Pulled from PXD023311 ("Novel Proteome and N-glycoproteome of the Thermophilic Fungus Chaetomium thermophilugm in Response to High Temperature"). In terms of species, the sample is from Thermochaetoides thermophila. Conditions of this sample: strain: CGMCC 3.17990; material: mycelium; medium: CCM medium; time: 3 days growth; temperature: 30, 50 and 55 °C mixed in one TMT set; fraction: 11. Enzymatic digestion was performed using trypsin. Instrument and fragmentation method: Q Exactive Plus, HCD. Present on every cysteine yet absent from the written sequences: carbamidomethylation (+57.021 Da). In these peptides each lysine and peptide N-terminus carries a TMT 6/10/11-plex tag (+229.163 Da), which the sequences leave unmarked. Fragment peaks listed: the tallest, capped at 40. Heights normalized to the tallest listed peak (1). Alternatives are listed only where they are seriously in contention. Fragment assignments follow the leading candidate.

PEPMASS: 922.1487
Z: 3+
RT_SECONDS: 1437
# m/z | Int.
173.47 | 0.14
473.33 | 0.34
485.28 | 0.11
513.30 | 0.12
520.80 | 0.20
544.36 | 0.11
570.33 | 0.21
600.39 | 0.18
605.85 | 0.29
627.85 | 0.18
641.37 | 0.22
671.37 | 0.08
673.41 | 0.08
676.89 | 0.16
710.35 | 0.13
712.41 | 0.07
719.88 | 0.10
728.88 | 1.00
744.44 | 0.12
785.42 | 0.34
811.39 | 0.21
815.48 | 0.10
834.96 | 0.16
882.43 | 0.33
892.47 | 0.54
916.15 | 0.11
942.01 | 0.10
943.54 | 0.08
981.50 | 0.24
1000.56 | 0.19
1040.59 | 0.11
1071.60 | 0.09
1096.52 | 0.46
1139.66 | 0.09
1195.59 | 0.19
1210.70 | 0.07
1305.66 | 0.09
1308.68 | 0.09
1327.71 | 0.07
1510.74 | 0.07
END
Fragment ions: 710.35 y6, 811.39 y7, 882.43 y8, 981.50 y9, 1096.52 y10, 1195.59 y11, 1308.68 y12, 1510.74 y14, 513.30 b8^2, 627.85 b10^2, 671.37 b11^2, 728.88 b12^2, 785.42 b13^2, 834.96 b14^2, 892.47 b15^2, 942.01 b16^2, 719.88 b12-H2O^2, 916.15 precursor-H2O^3
What it could be:
1. GRPGTVVETQSDLVDVATGEVYSR, probability 0.90
Modified residues: only the fixed ones
Intensity explained: 59%
Backbone bonds with an ion: 10 of 23
Order not fixed by the main ion series: G1-E8, T9-Q10, G19-R24